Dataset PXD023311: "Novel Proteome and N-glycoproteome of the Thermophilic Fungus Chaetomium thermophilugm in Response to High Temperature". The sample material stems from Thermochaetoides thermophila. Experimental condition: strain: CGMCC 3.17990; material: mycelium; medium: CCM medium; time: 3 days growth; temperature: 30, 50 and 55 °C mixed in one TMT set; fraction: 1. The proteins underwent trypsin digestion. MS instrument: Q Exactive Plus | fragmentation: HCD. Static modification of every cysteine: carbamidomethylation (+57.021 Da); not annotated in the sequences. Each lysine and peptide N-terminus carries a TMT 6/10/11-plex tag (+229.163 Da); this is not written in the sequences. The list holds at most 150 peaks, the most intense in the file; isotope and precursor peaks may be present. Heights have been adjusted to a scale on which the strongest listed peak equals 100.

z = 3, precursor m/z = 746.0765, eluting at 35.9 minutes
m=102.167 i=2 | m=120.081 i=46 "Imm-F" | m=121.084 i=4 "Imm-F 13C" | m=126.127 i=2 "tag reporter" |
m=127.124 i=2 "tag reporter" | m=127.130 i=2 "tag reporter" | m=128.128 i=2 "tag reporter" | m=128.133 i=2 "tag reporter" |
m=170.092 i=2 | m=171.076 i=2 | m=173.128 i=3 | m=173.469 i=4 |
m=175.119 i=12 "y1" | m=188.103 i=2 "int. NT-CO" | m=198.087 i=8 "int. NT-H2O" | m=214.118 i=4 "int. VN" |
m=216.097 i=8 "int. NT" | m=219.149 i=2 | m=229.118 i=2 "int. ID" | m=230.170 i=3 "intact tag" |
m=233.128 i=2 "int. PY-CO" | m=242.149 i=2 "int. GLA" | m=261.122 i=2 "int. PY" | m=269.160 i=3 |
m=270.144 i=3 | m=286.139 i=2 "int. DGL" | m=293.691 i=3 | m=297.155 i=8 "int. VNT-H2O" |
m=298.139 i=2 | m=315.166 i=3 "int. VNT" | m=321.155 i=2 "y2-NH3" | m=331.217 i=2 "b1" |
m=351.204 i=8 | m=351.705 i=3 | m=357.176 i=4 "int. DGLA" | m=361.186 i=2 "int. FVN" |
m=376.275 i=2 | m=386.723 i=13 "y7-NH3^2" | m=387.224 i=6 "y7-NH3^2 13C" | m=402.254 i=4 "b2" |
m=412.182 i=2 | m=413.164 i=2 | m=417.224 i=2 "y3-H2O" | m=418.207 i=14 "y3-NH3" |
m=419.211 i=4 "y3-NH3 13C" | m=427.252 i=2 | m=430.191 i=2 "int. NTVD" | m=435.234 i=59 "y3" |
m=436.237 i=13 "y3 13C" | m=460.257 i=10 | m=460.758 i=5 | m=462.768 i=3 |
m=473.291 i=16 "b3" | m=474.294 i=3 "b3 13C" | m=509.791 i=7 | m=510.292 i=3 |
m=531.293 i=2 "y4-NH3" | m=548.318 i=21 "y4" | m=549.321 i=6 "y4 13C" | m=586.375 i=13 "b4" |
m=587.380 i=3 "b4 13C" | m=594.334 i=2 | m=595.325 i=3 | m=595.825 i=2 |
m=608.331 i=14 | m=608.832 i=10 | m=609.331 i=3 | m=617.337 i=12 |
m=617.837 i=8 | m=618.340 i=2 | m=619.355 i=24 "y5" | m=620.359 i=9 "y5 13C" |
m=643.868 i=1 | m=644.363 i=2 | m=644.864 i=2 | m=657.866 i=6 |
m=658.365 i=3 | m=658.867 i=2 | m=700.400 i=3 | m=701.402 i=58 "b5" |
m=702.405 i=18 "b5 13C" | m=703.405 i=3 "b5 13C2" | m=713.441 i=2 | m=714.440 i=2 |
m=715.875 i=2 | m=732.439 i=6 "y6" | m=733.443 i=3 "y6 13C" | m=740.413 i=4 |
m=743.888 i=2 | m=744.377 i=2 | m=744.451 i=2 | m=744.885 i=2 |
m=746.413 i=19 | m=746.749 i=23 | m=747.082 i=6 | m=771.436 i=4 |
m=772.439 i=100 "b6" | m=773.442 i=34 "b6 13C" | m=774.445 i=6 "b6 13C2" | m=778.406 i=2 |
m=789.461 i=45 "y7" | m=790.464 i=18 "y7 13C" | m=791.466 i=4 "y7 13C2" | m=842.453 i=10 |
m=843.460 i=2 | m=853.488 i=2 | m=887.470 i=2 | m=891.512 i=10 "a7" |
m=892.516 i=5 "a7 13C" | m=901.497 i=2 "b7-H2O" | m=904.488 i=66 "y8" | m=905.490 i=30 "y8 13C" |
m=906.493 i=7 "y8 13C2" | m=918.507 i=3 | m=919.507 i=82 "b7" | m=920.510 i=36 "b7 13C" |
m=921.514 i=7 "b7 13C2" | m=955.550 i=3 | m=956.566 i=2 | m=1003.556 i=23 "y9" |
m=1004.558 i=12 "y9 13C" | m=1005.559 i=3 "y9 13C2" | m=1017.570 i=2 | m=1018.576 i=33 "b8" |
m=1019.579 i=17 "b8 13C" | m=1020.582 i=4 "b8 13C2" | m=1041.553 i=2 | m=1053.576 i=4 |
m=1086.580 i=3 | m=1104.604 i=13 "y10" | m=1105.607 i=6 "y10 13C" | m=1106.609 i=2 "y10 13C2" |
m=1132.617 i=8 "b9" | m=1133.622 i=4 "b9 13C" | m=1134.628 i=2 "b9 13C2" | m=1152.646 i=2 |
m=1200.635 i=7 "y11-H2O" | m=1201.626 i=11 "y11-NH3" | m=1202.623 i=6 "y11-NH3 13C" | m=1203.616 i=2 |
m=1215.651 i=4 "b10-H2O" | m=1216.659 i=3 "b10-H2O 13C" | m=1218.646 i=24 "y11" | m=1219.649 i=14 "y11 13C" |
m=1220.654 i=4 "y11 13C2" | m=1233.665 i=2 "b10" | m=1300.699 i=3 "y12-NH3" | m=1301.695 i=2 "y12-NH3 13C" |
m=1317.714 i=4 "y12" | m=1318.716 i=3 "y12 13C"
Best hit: TAAIDAFVNTVDGLAIPYR - 0.99
Formula: C99[13C]4H163N24[15N]O30
Monoisotopic mass: 2235.2102 Da
Error: -1.1 ppm
Matched intensity: 81%
Bonds covered: 17 of 18
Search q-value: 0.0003